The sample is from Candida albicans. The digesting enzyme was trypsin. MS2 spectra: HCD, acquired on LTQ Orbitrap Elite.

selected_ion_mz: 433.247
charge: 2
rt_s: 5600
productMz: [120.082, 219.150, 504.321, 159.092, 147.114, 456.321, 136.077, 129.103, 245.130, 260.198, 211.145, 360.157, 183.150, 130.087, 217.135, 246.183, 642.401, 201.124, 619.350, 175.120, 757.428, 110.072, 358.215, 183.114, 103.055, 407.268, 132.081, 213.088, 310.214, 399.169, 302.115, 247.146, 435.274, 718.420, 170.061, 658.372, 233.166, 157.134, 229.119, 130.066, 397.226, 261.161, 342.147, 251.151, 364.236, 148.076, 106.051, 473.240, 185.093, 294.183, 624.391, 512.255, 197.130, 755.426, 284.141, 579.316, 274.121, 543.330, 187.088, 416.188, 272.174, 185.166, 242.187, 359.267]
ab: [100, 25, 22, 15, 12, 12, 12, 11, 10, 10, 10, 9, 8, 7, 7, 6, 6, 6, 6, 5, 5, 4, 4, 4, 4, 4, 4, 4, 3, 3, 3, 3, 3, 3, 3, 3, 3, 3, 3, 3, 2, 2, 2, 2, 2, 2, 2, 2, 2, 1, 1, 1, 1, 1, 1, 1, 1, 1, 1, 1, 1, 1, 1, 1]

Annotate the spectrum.
147.114 y1
260.198 y2
407.268 y3
504.321 y4
619.350 y5
718.420 y6
247.146 b2
129.103 y1-H2O
130.087 y1-NH3
242.187 y2-H2O
219.150 a2
185.093 internal-DP-CO
213.088 internal-DP
217.135 internal-PF-CO
233.166 internal-FL-CO
245.130 internal-PF
261.161 internal-FL
358.215 internal-PFL
360.157 internal-DPF
473.240 internal-DPFL
120.082 F immonium

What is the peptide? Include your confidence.
FVDPFLK
ID confidence: 0.99

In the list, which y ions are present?
y1, y2, y3, y4, y5 and y6.

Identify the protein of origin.
Importin-alpha export receptor (CAALFM_C107690CA, A0A1D8PE78), residues 179 to 185.

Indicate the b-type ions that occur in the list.
b2.

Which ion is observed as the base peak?
m/z: 120.082 | Ion: F immonium | Description: the immonium ion of phenylalanine